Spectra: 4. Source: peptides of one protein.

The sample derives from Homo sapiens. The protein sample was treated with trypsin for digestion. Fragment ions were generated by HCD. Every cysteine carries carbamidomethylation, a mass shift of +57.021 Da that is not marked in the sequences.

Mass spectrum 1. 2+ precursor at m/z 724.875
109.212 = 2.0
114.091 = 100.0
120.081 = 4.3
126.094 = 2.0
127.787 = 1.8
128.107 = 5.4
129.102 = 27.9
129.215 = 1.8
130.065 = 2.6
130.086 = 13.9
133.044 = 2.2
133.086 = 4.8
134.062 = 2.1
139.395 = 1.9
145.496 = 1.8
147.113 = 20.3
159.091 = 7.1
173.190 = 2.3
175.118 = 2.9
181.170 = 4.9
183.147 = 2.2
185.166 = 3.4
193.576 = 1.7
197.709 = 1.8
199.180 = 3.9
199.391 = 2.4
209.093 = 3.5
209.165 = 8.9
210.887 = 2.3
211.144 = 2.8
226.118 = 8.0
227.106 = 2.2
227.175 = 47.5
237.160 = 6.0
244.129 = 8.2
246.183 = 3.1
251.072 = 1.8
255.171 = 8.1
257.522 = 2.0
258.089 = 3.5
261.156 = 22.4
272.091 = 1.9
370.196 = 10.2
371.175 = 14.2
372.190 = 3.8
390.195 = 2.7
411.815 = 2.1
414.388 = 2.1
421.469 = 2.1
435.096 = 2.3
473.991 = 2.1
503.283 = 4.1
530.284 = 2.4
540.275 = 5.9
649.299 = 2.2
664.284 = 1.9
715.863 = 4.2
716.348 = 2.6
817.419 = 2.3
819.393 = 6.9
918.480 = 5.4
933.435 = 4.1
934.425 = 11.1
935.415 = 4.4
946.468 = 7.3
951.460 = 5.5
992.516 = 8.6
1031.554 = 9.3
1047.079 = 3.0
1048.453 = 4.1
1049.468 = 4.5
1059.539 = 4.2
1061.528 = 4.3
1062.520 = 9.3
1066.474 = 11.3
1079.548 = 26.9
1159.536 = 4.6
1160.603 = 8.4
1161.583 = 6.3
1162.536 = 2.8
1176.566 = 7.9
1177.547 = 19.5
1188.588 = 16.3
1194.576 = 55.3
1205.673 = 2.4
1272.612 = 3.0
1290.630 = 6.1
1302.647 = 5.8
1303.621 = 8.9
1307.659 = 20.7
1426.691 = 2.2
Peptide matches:
* [Acetyl]-VLDSGFREIENK: 0.99
Annotation: 147.11 y1, 261.16 y2, 390.20 y3, 503.28 y4, 992.52 y8, 1079.55 y9, 540.28 y9++, 1194.58 y10, 1307.66 y11, 255.17 b2, 370.20 b3, 817.42 b7, 946.47 b8, 1059.54 b9, 1188.59 b10, 1302.65 b11, 129.10 y1-H2O, 130.09 y1-NH3, 244.13 y2-NH3, 372.19 y3-H2O, 1061.53 y9-H2O, 1062.52 y9-NH3, 1176.57 y10-H2O, 1177.55 y10-NH3, 1290.63 y11-NH3, 237.16 b2-H2O, 114.09 a1, 227.18 a2, 1031.55 a9, 715.86 precursor-H2O++, 120.08 imm. F

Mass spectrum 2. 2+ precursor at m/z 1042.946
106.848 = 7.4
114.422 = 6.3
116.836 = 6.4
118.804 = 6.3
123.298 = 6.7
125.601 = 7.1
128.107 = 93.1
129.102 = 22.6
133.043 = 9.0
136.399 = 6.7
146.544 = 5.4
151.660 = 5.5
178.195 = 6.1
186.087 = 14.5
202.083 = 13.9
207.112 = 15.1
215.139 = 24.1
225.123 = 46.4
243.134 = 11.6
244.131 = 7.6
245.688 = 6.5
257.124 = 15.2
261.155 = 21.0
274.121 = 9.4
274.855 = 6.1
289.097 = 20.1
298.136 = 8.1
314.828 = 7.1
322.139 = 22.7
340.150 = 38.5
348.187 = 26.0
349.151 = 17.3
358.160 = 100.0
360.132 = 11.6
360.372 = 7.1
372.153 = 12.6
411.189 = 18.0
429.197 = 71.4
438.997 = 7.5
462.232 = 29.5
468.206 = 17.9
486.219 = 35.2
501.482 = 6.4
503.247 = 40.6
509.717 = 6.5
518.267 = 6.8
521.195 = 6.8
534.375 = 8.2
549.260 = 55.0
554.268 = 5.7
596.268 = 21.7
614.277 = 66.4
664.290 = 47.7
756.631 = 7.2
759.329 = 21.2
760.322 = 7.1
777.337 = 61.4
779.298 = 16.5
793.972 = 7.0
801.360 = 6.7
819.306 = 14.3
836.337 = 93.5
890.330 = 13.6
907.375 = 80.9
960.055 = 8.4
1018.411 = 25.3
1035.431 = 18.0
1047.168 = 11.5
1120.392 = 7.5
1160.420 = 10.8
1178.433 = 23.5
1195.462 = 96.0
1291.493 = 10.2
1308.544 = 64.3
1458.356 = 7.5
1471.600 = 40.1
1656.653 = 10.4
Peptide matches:
* [Acetyl]-LSDAGQYLCQAGDDSNSNK: 0.99
Annotation: 261.16 y2, 348.19 y3, 462.23 y4, 549.26 y5, 664.29 y6, 836.34 y8, 907.38 y9, 1035.43 y10, 1195.46 y11, 1308.54 y12, 1471.60 y13, 243.13 b2, 358.16 b3, 429.20 b4, 486.22 b5, 614.28 b6, 777.34 b7, 129.10 y1-H2O, 244.13 y2-NH3, 819.31 y8-NH3, 1018.41 y10-NH3, 1178.43 y11-NH3, 225.12 b2-H2O, 340.15 b3-H2O, 411.19 b4-H2O, 468.21 b5-H2O, 596.27 b6-H2O, 759.33 b7-H2O, 128.11 a1, 215.14 a2, 186.09 internal-GQ, 202.08 internal-SN, 257.12 internal-AGQ, 274.12 internal-LC, 289.10 internal-CQ, 349.15 internal-GQY, 360.13 internal-CQA, 372.15 internal-DAGQ, 133.04 imm. C(cam)

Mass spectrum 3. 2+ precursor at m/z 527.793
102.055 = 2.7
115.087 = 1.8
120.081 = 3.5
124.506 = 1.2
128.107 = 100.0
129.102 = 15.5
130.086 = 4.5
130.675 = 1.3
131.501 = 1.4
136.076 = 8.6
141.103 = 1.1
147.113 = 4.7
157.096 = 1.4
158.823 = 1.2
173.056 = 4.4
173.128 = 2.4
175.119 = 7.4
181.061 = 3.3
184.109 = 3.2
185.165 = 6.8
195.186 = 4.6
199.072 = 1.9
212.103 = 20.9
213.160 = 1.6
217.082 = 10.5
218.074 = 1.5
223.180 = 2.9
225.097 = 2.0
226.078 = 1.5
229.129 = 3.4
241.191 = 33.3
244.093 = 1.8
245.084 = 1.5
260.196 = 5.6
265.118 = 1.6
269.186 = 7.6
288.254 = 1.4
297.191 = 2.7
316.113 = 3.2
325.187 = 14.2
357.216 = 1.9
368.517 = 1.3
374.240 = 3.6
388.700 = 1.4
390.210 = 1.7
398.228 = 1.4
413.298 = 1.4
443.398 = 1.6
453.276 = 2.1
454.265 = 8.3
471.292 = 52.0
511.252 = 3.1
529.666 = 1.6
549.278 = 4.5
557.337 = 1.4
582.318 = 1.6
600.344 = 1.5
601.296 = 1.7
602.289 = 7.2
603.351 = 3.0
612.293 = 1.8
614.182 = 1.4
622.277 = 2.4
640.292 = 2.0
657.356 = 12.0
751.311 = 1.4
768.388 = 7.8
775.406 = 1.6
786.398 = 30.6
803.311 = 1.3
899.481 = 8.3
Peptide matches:
* [Acetyl]-IIEGEPNLK: 0.99
Annotation: 147.11 y1, 260.20 y2, 374.24 y3, 471.29 y4, 657.36 y6, 786.40 y7, 899.48 y8, 269.19 b2, 398.23 b3, 129.10 y1-H2O, 130.09 y1-NH3, 357.22 y3-NH3, 454.27 y4-NH3, 582.32 y5-H2O, 768.39 y7-H2O, 128.11 a1, 241.19 a2, 184.11 internal-PN-CO, 212.10 internal-PN, 316.11 internal-EGE, 325.19 internal-PNL, 102.06 imm. E

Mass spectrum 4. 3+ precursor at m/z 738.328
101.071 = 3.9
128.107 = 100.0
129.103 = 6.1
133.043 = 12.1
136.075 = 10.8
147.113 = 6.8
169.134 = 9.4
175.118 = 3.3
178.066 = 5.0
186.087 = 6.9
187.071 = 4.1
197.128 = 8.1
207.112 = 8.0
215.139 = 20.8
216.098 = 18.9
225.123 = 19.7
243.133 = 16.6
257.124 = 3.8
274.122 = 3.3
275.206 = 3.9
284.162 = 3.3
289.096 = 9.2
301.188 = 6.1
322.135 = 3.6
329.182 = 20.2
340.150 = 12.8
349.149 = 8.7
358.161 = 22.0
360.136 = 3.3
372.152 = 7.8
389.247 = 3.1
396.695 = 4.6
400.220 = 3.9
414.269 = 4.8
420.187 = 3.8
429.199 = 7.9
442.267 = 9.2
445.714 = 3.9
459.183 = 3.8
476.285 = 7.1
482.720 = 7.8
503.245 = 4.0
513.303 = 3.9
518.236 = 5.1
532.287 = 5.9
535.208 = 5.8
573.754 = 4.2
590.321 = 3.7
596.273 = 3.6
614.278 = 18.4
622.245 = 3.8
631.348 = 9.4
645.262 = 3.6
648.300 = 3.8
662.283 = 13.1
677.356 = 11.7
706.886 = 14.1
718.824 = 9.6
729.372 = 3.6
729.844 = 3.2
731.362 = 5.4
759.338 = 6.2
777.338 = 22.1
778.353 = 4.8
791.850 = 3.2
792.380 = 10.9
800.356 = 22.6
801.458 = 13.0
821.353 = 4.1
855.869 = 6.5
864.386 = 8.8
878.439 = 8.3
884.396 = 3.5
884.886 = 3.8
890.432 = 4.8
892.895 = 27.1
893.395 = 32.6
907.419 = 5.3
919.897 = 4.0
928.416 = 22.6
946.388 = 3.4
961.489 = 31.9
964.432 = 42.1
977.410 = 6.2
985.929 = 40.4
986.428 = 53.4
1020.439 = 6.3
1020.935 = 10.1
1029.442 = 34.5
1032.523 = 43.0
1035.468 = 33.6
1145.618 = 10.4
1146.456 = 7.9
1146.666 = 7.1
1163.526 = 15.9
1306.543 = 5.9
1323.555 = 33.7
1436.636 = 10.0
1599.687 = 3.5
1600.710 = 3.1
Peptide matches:
* [Acetyl]-LSDAGQYLCQAGDDSNSNKK: 0.99
Annotation: 147.11 y1, 275.21 y2, 389.25 y3, 476.29 y4, 590.32 y5, 677.36 y6, 792.38 y7, 396.70 y7++, 907.42 y8, 964.43 y9, 482.72 y9++, 1035.47 y10, 518.24 y10++, 1163.53 y11, 1323.56 y12, 662.28 y12++, 1436.64 y13, 718.82 y13++, 1599.69 y14, 800.36 y14++, 864.39 y15++, 892.90 y16++, 928.42 y17++, 985.93 y18++, 1029.44 y19++, 243.13 b2, 358.16 b3, 429.20 b4, 614.28 b6, 777.34 b7, 890.43 b8, 129.10 y1-H2O, 573.75 y11-NH3++, 1306.54 y12-NH3, 791.85 y14-NH3++, 855.87 y15-NH3++, 919.90 y17-NH3++, 977.41 y18-NH3++, 1020.44 y19-H2O++, 1020.94 y19-NH3++, 225.12 b2-H2O, 340.15 b3-H2O, 596.27 b6-H2O, 759.34 b7-H2O, 128.11 a1, 215.14 a2, 186.09 internal-GQ, 187.07 internal-DA, 257.12 internal-AGQ, 274.12 internal-LC, 289.10 internal-CQ, 349.15 internal-GQY, 360.14 internal-CQA, 372.15 internal-DAGQ, 420.19 internal-AGQY, 101.07 imm. Q, 133.04 imm. C(cam), 136.08 imm. Y, 893.40 y16++ M+1, 986.43 y18++ M+1

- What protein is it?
  Polymeric immunoglobulin receptor (PIGR, P01833).

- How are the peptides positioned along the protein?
  LSDAGQYLCQAGDDSNSNK (212-230), LSDAGQYLCQAGDDSNSNKK (212-231), IIEGEPNLK (457-465), VLDSGFREIENK (586-597).

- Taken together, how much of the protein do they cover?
  Residue count: 41 covered of 764 total (5%).